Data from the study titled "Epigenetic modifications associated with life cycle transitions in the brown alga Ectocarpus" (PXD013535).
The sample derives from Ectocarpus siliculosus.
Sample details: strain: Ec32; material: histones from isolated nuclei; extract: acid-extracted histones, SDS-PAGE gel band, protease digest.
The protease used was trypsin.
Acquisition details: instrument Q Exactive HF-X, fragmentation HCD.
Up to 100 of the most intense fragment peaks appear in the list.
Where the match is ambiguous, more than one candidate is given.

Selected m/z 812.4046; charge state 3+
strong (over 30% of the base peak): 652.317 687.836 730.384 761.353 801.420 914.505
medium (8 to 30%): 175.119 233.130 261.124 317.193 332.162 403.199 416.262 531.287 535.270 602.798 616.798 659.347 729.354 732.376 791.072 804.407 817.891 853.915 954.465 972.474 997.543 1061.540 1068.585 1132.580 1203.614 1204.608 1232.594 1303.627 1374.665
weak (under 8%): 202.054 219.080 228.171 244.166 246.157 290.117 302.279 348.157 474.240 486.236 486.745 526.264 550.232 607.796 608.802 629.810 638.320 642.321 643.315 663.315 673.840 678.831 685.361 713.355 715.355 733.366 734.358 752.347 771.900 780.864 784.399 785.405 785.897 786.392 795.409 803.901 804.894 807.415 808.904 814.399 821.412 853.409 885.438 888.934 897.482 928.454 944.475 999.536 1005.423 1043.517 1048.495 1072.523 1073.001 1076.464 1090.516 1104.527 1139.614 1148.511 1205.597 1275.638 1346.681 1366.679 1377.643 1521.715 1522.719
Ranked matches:
* VKADRDEASPYAAM[+15.9949]LAAQDVAAR, high, 99%
Formula: C102H167N31O36S
Theoretical neutral mass: 2434.1911 Da
Error: +0.4 ppm
Matched intensity: 84%
Source protein: 40S ribosomal protein S14 (Esi_0035_0030, D7FYS4)
Position in protein: 62-84
Organism: Ectocarpus siliculosus
Order not shown by the fragments: V1-K2, A3-D6
Annotated peaks: 175.119 y1 | 219.080 int. AM[+15.9949] | 228.171 b2 | 233.130 int. PY-CO | 246.157 y2 | 261.124 int. PY | 290.117 int. AAM[+15.9949] | 317.193 y3 | 332.162 int. PYA | 348.157 int. SPY | 403.199 int. PYAA | 416.262 y4 | 486.745 b9(2+) | 526.264 b10-H2O(2+) | 531.287 y5 | 535.270 b10(2+) | 550.232 int. PYAAM[+15.9949] | 607.796 b11-H2O(2+) | 616.798 b11(2+) | 642.321 y6-NH3 | 643.315 b12-H2O(2+) | 652.317 b12(2+) | 659.347 y6 | 663.315 int. PYAAM[+15.9949]L | 678.831 b13-H2O(2+) | 685.361 b6 | 687.836 b13(2+) | 713.355 y7-NH3 | 730.384 y7 | 732.376 y14(2+) | 752.347 b14-H2O(2+) | 761.353 b14(2+) | 784.399 y8-NH3 | 791.072 parent-CH4SO(3+) | 801.420 y8 | 814.399 b7 | 817.891 b15(2+) | 853.409 b16(2+) | 853.915 b16(2+)+i | 885.438 b8 | 888.934 b17(2+) | 897.482 y9-NH3 | 914.505 y9 | 944.475 a9 | 954.465 b9-H2O | 972.474 b9 | 997.543 y10-CH4SO | 1061.540 y10 | 1068.585 y11-CH4SO | 1072.523 y21-CH4SO(2+) | 1104.527 y21(2+) | 1132.580 y11 | 1139.614 y12-CH4SO | 1203.614 y12 | 1204.608 y12+i | 1232.594 b11 | 1275.638 a12 | 1303.627 b12 | 1366.679 y13 | 1374.665 b13